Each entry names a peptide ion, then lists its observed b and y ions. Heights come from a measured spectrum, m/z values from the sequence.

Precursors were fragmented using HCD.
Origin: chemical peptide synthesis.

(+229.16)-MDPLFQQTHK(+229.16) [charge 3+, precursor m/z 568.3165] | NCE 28
257.171 460 y2²⁺
307.695 330 y3²⁺
361.211 50 b1
371.724 120 y4²⁺
376.276 679 y1
435.753 130 y5²⁺
476.238 729 b2
509.288 230 y6²⁺
513.335 859 y2
573.290 200 b3
664.337 80 b9²⁺
671.869 40 y9²⁺
686.374 999 b4
742.441 250 y4
833.443 569 b5
870.500 100 y5
961.501 270 b6
1017.568 30 y6
1089.560 100 b7
1190.608 80 b8

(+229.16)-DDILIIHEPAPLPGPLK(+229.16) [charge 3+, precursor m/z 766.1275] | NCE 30
293.710 50 y3²⁺
322.221 10 y4²⁺
345.197 20 b1
370.747 260 y5²⁺
376.276 140 y1
460.224 60 b2
475.815 70 y7²⁺
489.360 40 y2
525.313 290 b7²⁺
559.860 150 y9²⁺
573.308 60 b3
586.413 130 y3
589.835 569 b8²⁺
624.382 30 y10²⁺
638.361 150 b9²⁺
643.434 80 y4
673.880 310 b10²⁺
686.392 170 b4
692.911 40 y11²⁺
722.406 50 b11²⁺
740.487 999 y5
749.453 40 y12²⁺
778.948 170 b12²⁺
799.476 400 b5
853.571 40 y6
855.985 10 b14²⁺
862.537 80 y14²⁺
912.560 509 b6
950.624 340 y7
1049.619 110 b7
1118.714 370 y9
1178.662 220 b8
1247.756 30 y10
1346.752 40 b10
1556.889 20 b12

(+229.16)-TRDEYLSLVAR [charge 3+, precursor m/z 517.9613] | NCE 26
175.119 549 y1
301.677 659 b3²⁺
345.224 80 y3
366.198 999 b4²⁺
411.248 70 y7²⁺
504.272 320 b6²⁺
545.341 759 y5
547.788 250 b7²⁺
604.330 729 b8²⁺
653.864 819 b9²⁺
658.425 260 y6
689.382 989 b10²⁺
821.488 300 y7
950.531 130 y8

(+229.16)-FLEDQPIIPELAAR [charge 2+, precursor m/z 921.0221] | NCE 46
175.119 769 y1
246.156 120 y2
317.193 120 y3
377.239 999 b1
430.277 350 y4
490.323 370 b2
559.320 20 y5
619.365 280 b3
656.373 240 y6
734.392 659 b4
769.457 50 y7
862.451 340 b5
882.541 20 y8
959.504 60 b6
979.594 110 y9
1072.588 40 b7
1107.652 90 y10
1222.679 20 y11

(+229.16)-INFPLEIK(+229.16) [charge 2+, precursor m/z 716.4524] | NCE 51
343.254 789 b1
376.276 420 y1
457.297 999 b2
489.360 240 y2
604.366 230 b3
618.402 100 y3
701.418 40 b4
731.486 50 y4
814.502 30 b5
828.539 60 y5
943.545 10 b6

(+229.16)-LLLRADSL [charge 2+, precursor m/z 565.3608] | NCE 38
132.102 60 y1
219.134 110 y2
343.254 150 b1
363.265 130 b4²⁺
398.784 30 b5²⁺
456.297 999 b6²⁺
499.813 110 b7²⁺
561.299 20 y5
569.422 160 b3
674.383 60 y6
787.467 140 y7

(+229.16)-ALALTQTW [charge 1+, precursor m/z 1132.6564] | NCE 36
205.097 20 y1
301.207 440 b1
306.145 20 y2
414.291 639 b2
485.328 999 b3
598.413 440 b4
699.460 210 b5
827.519 100 b6
928.567 20 b7

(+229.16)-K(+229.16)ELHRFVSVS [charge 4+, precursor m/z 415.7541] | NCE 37
106.050 979 y1
205.118 30 y2
294.218 210 b1²⁺
322.876 50 b4³⁺
358.739 559 b2²⁺
374.910 999 b5³⁺
415.281 519 b3²⁺
423.933 490 b6³⁺
456.955 599 b7³⁺
483.810 370 b4²⁺
485.966 779 b8³⁺
561.861 130 b5²⁺
587.428 40 b1
635.395 160 b6²⁺
684.929 160 b7²⁺
728.445 90 b8²⁺
829.555 20 b3

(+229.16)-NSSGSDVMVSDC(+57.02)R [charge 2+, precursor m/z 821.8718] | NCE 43
175.119 150 y1
335.150 999 y2
344.213 170 b1
431.245 80 b2
450.177 20 y3
518.277 50 b3
537.209 30 y4
575.299 40 b4
636.277 20 y5
662.331 40 b5
767.317 30 y6
777.358 460 b6
866.386 120 y7
876.426 160 b7
1007.467 70 b8
1106.535 20 b9
1125.466 20 y10
1212.498 20 y11
1299.530 20 y12
1308.594 10 b11

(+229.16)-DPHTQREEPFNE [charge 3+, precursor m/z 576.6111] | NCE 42
148.060 70 y1
262.103 30 y2
290.158 10 b3²⁺
345.197 999 b1
442.250 70 b2
482.762 20 b6²⁺
506.225 10 y4
547.283 40 b7²⁺
579.309 40 b3
611.804 130 b8²⁺
660.331 50 b9²⁺
680.357 10 b4
733.865 20 b10²⁺
1149.517 40 y9